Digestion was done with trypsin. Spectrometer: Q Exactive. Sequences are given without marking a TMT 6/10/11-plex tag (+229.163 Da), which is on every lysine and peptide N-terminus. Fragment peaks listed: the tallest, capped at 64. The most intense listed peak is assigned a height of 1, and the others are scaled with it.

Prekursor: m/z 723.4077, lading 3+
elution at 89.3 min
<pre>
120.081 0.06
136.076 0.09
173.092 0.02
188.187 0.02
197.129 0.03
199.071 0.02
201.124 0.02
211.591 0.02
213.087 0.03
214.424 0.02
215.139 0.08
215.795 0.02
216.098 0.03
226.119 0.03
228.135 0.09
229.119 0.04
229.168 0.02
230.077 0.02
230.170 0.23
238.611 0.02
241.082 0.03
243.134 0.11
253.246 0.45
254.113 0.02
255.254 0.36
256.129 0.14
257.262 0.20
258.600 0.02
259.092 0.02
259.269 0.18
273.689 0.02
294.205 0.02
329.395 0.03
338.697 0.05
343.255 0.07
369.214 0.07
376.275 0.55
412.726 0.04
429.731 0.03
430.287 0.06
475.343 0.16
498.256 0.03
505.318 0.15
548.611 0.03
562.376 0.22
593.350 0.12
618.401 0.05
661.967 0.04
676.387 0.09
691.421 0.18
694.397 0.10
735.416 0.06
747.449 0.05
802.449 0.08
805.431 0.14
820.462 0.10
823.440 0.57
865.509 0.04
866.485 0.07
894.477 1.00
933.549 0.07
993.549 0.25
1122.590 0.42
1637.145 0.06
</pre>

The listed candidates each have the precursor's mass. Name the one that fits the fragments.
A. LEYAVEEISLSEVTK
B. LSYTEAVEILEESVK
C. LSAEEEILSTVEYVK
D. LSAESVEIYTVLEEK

Choice B, LSYTEAVEILEESVK.

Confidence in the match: very high, 99%
Peak annotations: 376.275 = y_1, 475.343 = y_2, 562.376 = y_3, 691.421 = y_4, 820.462 = y_5, 933.549 = y_6, 343.255 = b_1, 430.287 = b_2, 593.350 = b_3, 694.397 = b_4, 823.440 = b_5, 894.477 = b_6, 993.549 = b_7, 1122.590 = b_8, 802.449 = y_5-H2O, 676.387 = b_4-H2O, 805.431 = b_5-H2O, 866.485 = a_6, 201.124 = internal VE-CO, 215.139 = internal EI-CO, 229.119 = internal VE, 241.082 = internal EE-H2O, 243.134 = internal EI, 259.092 = internal EE, 136.076 = imm. Y, 230.170 = cleaved tag